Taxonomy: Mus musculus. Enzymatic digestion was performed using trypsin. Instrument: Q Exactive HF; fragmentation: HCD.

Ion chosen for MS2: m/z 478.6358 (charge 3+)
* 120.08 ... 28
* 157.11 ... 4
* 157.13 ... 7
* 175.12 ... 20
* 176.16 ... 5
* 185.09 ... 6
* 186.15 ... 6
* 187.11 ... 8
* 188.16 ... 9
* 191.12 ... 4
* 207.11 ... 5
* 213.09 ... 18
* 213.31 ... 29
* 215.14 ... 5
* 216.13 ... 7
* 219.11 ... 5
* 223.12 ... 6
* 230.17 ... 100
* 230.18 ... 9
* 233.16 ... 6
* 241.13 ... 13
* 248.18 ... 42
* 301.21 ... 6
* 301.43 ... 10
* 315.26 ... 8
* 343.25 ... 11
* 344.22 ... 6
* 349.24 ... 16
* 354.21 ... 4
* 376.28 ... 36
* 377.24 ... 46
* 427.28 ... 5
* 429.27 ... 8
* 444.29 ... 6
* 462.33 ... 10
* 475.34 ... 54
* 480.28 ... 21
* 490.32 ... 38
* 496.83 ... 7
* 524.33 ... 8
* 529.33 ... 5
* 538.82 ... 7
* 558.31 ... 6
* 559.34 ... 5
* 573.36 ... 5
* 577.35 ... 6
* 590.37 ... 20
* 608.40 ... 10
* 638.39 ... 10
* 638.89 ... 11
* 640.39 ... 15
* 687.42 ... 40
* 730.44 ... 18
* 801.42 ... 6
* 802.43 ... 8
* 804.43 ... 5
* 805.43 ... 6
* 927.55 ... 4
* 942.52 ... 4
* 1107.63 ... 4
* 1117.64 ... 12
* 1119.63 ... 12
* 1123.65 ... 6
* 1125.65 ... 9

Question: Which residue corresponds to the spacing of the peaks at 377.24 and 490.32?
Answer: The match is leucine or isoleucine (L/I): gap 113.08, residue mass 113.08.

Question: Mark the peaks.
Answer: 376.28 (y1 +K(tmt)); 475.34 (y2 +V); 590.37 (y3 +D); 687.42 (y4 +P); 344.22 (y4 2+); 529.33 (y7 2+ +ITR); 377.24 (b1 +(tmt)-F); 490.32 (b2 +I); 480.28 (b6 2+); 927.55 (y6-NH3); 573.36 (b3-H2O); 730.44 (b4-NH3); 942.52 (b6-NH3); 349.24 (a1); 462.33 (a2); 185.09 (int. PD-CO); 213.09 (int. PD); 215.14 (int. IT); 120.08 (imm(F)); 230.17 (tag ion)

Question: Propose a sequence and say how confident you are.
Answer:
1. (tmt)-FITRPDVK(tmt)	confident

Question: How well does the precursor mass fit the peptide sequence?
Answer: A theoretical m/z of 478.6342 puts the error at +3.3 ppm.

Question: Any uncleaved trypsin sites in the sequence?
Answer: No.

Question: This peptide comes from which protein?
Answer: Tubulin-specific chaperone D (Tbcd, Q8BYA0), residues 214 to 221.

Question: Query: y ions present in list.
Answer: y1, y2, y3, y4 and y7.